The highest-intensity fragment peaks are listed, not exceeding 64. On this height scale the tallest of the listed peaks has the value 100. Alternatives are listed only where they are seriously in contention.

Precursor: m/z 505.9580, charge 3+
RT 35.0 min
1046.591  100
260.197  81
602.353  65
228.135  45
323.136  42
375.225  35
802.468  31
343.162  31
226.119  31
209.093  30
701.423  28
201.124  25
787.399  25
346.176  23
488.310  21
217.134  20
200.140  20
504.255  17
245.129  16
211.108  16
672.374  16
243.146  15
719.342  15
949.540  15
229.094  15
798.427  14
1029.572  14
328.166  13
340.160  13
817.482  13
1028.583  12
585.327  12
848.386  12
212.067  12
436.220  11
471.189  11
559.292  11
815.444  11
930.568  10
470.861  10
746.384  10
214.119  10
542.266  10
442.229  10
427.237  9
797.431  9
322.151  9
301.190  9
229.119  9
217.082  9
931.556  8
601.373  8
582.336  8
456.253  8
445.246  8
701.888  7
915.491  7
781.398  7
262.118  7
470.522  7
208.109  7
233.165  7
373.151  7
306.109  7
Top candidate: LNNKPFTVNIDIK
Match probability: 99%
Other possibilities: none close
Mods: none; Molecular formula: C69H114N18O20; Theoretical neutral mass: 1514.8457 Da; Protein: Arylphorin (LOC113516268, Q24995); Protein positions: 507-519; Protein's organism: Galleria mellonella; Residues whose order the peaks leave open: N3-K4, I12-K13
Assigned peaks:
* 1046.591 = y9
* 260.197 = y2
* 602.353 = y5
* 228.135 = b2
* 375.225 = y3
* 802.468 = y7
* 343.162 = internal NID
* 701.423 = y6
* 201.124 = internal TV
* 346.176 = internal PFT
* 488.310 = y4
* 217.134 = internal PF-CO
* 200.140 = a2
* 245.129 = internal PF
* 211.108 = b2-NH3
* 672.374 = internal PFTVNI
* 243.146 = internal NK
* 949.540 = y8
* 229.094 = internal NN
* 1029.572 = y9-NH3
* 328.166 = internal PFT-H2O
* 1028.583 = y9-H2O
* 585.327 = y5-NH3
* 559.292 = internal PFTVN
* 815.444 = b7
* 214.119 = internal VN
* 442.229 = internal VNID
* 797.431 = b7-H2O
* 229.119 = internal ID
* 445.246 = internal PFTV
* 701.888 = y12(2+)

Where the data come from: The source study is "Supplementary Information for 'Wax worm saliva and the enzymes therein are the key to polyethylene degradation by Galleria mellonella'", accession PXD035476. The sample under study is from Galleria mellonella. Sample details: material: saliva; time: larva; medium: beeswax. Protease used: trypsin. Measured on Q Exactive HF.